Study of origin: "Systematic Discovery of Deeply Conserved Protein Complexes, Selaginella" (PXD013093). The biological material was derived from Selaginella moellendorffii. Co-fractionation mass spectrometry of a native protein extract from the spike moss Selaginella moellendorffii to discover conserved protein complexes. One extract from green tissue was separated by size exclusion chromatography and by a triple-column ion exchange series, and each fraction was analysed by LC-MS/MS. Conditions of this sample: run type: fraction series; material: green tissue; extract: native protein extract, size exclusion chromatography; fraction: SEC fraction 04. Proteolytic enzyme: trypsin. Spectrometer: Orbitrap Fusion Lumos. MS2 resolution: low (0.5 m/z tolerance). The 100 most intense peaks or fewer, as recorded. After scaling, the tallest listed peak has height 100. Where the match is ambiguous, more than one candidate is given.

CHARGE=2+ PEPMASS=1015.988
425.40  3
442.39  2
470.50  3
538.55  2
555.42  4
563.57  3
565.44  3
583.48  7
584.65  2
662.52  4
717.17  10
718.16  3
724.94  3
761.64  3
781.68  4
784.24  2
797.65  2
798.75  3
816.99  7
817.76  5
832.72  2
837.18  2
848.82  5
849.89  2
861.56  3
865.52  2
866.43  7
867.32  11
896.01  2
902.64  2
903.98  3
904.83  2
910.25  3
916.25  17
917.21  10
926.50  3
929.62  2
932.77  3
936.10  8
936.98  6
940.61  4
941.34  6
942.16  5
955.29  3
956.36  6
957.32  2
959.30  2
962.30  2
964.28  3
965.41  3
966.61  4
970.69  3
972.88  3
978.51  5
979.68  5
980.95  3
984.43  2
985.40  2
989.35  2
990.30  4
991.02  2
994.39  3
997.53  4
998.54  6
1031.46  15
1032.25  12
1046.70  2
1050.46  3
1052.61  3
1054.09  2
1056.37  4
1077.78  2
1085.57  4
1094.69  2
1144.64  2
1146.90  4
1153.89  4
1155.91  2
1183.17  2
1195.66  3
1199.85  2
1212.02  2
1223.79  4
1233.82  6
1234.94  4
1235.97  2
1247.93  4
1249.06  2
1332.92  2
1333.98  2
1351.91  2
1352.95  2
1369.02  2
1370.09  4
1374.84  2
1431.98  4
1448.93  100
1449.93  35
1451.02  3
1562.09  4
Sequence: IGEGLIPGAEDFAVDQDER (prob. 99%)
Chemical formula: C87H135N23O33
Calculated monoisotopic mass: 2029.9593 Da
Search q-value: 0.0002
Precursor neutral mass: 2029.961 Da
Fragment ions: y13 (1448.93); y13 isotope (1449.93); b6 (583.48); y10 (1223.79); b6-H2O (565.44); b5 (470.50); b11 (1052.61); y6 (761.64); a5 (442.39); y7 (832.72); b6 isotope (584.65); y9 (1094.69); b12 (1199.85)